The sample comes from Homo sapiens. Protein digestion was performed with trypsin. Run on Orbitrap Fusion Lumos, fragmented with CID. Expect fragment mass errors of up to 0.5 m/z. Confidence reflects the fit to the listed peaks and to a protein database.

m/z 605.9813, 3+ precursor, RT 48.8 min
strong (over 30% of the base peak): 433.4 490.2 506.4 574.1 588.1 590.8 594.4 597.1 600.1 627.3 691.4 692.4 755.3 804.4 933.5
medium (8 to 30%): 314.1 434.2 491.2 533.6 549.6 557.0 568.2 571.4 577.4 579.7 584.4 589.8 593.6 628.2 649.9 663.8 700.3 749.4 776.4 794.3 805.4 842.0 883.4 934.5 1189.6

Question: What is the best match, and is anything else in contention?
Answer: (tmt)-YLANIEQQHGNSGR - 99%

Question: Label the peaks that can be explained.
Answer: 691.4 [b4+] | 600.1 [precursor-H2O+++] | 490.2 [y5+] | 627.3 [y6+] | 804.4 [b5+] | 933.5 [b6+] | 506.4 [b2+ or y9++] | 755.3 [y7+] | 883.4 [y8+] | 491.2 [y5+ isotope] | 663.8 [b9++] | 934.5 [b6+ isotope] | 1189.6 [b8+] | 805.4 [b5+ isotope] | 577.4 [b3+] | 749.4 [b11++] | 314.1 [y6++] | 628.2 [y6+ isotope] | 776.4 [a5+]

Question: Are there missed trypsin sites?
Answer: No, none.

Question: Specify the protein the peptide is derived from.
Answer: Nuclear pore complex protein Nup50 (NUP50, Q9UKX7), residues 193 to 206.

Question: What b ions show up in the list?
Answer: b3, b4, b5, b6, b8, b9 and b11.